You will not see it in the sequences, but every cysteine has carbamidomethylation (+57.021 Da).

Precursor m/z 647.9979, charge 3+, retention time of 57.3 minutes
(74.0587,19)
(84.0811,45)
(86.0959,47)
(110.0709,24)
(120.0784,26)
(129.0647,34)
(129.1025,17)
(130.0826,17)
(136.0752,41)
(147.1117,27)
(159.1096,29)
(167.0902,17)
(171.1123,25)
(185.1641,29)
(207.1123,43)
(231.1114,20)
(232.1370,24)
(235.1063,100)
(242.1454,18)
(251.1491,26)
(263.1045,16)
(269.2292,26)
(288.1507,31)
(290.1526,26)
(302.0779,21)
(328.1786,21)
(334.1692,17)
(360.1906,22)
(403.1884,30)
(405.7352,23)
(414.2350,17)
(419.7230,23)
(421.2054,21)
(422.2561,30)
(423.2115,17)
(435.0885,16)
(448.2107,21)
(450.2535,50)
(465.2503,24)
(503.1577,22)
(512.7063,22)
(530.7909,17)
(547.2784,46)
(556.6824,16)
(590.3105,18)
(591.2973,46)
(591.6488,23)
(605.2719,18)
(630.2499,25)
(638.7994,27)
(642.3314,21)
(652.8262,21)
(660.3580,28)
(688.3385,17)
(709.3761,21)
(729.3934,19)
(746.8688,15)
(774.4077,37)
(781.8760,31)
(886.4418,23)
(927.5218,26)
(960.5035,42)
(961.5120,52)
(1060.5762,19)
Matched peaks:
mz,ion
147.11,y1 +K
74.06,y1++
605.27,y11++
746.87,y14++ +LGL
886.44,y17++ +AAH
591.30,y17+++
171.11,b2 +LG
242.15,b3 +A
450.25,b5 +AH
927.52,b10
652.83,b13++ +FDD
688.34,b14++ +A
129.10,y1-H2O
642.33,precursor-NH3+++
421.21,internal VSAY
84.08,Imm-K-NH3
86.10,Imm-L/I
110.07,Imm-H
120.08,Imm-F
136.08,Imm-Y
Sequence: LGAAHLGLGHFDDAVSAYK - 90%
Formula: C88H132N24O26; Precursor mass error: -1.3 ppm; Explained intensity: 32%; Bond coverage: 8 of 18; From protein: Heat shock protein STI (L484_019004, W9R4M6); Neutral mass: 1940.972 Da

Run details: The specimen is from Morus alba. Sample conditions: material: suspension culture cells; extract: total protein, phenol extraction, tryptic digest; treatment: control (unelicited); time: 72 h. Protein cleavage by trypsin. Precursors were fragmented using CID; instrument: 6550 iFunnel Q-TOF LC/MS.